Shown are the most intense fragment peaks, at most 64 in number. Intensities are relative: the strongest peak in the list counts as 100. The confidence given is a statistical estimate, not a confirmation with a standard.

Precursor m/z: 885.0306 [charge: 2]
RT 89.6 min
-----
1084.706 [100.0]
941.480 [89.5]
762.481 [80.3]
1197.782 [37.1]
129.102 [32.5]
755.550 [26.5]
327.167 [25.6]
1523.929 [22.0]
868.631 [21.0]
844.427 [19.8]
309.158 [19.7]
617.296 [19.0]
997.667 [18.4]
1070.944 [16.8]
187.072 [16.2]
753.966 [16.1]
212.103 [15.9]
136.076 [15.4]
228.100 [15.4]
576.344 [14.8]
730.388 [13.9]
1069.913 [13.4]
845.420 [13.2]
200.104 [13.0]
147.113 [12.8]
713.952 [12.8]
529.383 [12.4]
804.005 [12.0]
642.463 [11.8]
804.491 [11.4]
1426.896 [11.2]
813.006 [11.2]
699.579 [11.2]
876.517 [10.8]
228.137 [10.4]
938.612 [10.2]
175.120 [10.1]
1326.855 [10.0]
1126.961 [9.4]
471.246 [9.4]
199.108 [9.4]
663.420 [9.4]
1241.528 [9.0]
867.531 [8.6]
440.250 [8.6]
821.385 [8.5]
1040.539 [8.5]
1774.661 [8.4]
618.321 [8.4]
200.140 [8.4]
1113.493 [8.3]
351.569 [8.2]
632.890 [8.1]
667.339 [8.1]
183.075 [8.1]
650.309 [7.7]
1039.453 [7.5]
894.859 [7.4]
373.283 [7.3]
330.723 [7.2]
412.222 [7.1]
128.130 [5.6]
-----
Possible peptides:
#1 GSTPTQISEIIIRLIK (0.99)
Calculated monoisotopic mass: 1768.0458 Da | Error: +0.5 ppm | Backbone bonds with an ion: 13 of 15 | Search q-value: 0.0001 | Protein match: E3 ubiquitin-protein ligase MYCBP2 (Mycbp2, Q7TPH6) | Position in protein: 4236-4251 | Protein's organism: Mus musculus | Order not fixed by the main ion series: G1-S2
Peak labels:
147.113 → y1+ +K
373.283 → y3+ +LI
529.383 → y4+ +R
642.463 → y5+ +I
755.550 → y6+ +I
868.631 → y7+ +I
997.667 → y8+ +E
1084.706 → y9+ +S
1197.782 → y10+ +I
663.420 → y11++ +Q
1426.896 → y12+ +T
713.952 → y12++
1523.929 → y13+ +P
762.481 → y13++
813.006 → y14++ +T
129.102 → y1-H2O+
753.966 → y13-NH3++
804.005 → y14-H2O++
804.491 → y14-NH3++
228.100 → b3-H2O+
667.339 → b7-H2O+
876.517 → prec-NH3++
199.108 → TP internal
309.158 → PTQ-H2O internal
327.167 → PTQ internal
440.250 → PTQI internal

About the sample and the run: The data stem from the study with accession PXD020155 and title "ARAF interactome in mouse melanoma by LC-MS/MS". The specimen is from Mus musculus. Sample details: strain: NRAS-mutated mouse melanoma cells; material: cultured melanoma cells; medium: HAM F-12 with 10% fetal bovine serum; extract: anti-ARAF immunoprecipitation, on-bead tryptic digest. Proteolysis was carried out with trypsin. Instrument: Q Exactive HF-X, HCD.